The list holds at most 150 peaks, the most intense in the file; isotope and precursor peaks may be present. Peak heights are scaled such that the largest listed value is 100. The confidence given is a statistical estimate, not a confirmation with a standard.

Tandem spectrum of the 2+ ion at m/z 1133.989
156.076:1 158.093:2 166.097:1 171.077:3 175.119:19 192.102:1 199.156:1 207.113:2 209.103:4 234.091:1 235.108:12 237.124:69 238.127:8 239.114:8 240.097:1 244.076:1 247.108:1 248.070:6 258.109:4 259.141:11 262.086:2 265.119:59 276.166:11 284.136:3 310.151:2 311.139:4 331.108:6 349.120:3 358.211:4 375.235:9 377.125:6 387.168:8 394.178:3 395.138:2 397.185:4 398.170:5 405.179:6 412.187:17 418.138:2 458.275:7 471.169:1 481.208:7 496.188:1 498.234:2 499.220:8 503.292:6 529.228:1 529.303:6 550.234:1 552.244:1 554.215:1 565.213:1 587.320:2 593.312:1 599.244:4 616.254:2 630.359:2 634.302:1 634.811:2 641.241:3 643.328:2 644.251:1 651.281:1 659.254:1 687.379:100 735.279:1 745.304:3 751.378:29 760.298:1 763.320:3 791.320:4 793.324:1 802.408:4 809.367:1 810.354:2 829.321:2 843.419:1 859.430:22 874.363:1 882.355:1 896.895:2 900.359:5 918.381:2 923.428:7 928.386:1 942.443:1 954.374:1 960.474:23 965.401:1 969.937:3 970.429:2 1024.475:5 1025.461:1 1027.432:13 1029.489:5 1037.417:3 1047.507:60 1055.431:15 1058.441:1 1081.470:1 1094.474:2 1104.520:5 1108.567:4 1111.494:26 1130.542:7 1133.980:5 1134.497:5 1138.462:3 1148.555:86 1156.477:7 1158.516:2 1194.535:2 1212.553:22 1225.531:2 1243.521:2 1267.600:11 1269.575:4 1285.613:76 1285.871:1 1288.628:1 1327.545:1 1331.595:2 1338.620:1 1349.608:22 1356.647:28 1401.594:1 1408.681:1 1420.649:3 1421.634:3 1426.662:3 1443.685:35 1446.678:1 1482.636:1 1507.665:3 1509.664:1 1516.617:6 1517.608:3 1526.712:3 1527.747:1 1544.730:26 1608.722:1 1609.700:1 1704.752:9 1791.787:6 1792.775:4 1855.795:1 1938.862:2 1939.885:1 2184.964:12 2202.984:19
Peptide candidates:
- TYFSC(cam)TSAHTSTGDGTAM(ox)VTR (secure, 99%)
Mods: carbamidomethylation on C5 and oxidation on M18; Theoretical neutral mass: 2265.9630 Da; Neutral mass: 2265.963 Da; Order not shown by the fragments: T1-Y2, G15-T16, A17-M18
Peak assignments:
158.093 y1-NH3
175.119 y1
237.124 a2
238.127 a2 M+1
247.108 b2-H2O
259.141 y2-NH3
265.119 b2
276.166 y2
310.151 int. AHT
331.108 int. SC(cam)T-H2O
349.120 int. SC(cam)T
358.211 y3-NH3
375.235 y3
377.125 int. FSC(cam)-H2O
394.178 b3-H2O
395.138 int. FSC(cam)
397.185 int. TSAH
398.170 int. YFS
412.187 b3
458.275 y4-CH4SO
481.208 b4-H2O
496.188 int. FSC(cam)T
499.220 b4
593.312 y5
630.359 y6-CH4SO
641.241 b5-H2O
659.254 b5
687.379 y7-CH4SO
751.378 y7
760.298 b6
802.408 y8-CH4SO
829.321 b7-H2O
859.430 y9-CH4SO
900.359 b8-H2O
923.428 y9
960.474 y10-CH4SO
1024.475 y10
1027.432 a9
1037.417 b9-H2O
1047.507 y11-CH4SO
1055.431 b9
1094.474 y11-NH3
1111.494 y11
1138.462 b10-H2O
1148.555 y12-CH4SO
1156.477 b10
1194.535 y12-H2O
1212.553 y12
1243.521 b11
1285.613 y13-CH4SO
1331.595 y13-H2O
1349.608 y13
1356.647 y14-CH4SO
1401.594 b13
1420.649 y14
1443.685 y15-CH4SO
1507.665 y15
1516.617 b14
1517.608 b14 M+1
1544.730 y16-CH4SO
1608.722 y16
1704.752 y17-CH4SO
1791.787 y18-CH4SO
1855.795 y18
1938.862 y19-CH4SO

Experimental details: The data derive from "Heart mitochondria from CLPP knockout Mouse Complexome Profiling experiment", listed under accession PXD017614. Sample organism: Mus musculus. Complexome profiling of heart mitochondria from wild type and CLPP knockout mice to examine complex I assembly intermediates. Native complexes were separated by BN-PAGE and lanes cut into 60 slices. Sample details: material: heart mitochondria; extract: digitonin, BN-PAGE gel slices. Enzymatic digestion was performed using trypsin. Tandem mass spectra were obtained on Q Exactive. Processing: isotope clusters collapsed and converted to charge 1; other peaks left as measured.